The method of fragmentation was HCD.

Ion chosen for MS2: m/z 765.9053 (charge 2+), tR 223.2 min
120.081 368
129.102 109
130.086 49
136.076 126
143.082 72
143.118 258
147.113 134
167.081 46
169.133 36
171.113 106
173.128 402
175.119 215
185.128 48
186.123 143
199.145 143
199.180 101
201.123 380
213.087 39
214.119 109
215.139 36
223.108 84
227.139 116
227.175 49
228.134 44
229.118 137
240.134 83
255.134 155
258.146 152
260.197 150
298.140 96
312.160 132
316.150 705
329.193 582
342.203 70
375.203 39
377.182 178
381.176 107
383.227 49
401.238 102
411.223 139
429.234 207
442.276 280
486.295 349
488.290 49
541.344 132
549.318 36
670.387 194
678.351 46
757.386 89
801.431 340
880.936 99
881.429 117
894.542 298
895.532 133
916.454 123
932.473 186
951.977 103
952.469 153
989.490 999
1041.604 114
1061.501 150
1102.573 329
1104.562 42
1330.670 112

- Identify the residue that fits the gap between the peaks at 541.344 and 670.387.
  Spacing 129.043 -> glutamate (E), residue mass 129.043.

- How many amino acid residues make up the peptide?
  It contains 14 residues.

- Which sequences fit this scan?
  SLDLLGMMEVLPGR
Confidence: 0.99
Runners-up: -

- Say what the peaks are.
  int LG-CO = 143.12, int LG = 171.11, a(2) = 173.13, y(1) = 175.12, int LL-CO = 199.18, b(2) = 201.12, int LL = 227.18, int LD = 229.12, b(3)-H2O = 298.14, b(3) = 316.15, y(3) = 329.19, int LDL = 342.20, a(4) = 401.24, b(4)-H2O = 411.22, b(4) = 429.23, y(4) = 442.28, y(5) = 541.34, y(6) = 670.39, parent-NH3^2+ = 757.39, y(7) = 801.43, y(8) = 932.47, y(9) = 989.49, y(10) = 1102.57

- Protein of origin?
  1-acyl-sn-glycerol-3-phosphate acyltransferase alpha (AGPAT1, Q99943), residues 107 to 120.

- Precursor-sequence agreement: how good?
  Theory gives m/z 765.9046; the error is then +1.0 ppm.

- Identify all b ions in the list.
  b2, b3 and b4.

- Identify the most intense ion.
  The signal at m/z 989.490 is annotated y(9): the last 9 residues (GMMEVLPGR), charge 1+.